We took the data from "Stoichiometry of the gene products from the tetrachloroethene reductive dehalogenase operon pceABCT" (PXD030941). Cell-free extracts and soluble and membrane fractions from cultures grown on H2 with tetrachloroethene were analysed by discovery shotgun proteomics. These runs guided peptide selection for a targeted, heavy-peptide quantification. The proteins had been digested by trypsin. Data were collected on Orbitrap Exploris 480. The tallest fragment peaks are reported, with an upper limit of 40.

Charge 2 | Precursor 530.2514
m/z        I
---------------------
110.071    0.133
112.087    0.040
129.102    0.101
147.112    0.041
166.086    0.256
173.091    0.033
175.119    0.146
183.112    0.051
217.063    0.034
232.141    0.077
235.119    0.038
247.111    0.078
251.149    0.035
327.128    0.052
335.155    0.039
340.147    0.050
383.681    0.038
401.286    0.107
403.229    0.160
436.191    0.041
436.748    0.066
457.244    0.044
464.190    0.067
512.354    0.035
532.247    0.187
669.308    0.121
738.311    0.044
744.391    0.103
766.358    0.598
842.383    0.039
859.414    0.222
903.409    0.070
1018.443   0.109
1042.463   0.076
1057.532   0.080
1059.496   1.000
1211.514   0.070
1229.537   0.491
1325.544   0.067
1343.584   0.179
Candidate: AEDREHFR [90%]
Modified residues: none
Molecular formula: C44H66N16O15
Calculated monoisotopic mass: 1058.4894 Da
Precursor mass error: -1.0 ppm
Explained intensity: 34%
Peak annotations: {"175.119": "y1", "744.391": "y5", "859.414": "y6", "738.311": "b6", "842.383": "y6-NH3", "173.091": "a2", "1059.496": "parent", "110.071": "imm H", "112.087": "imm R-NH3"}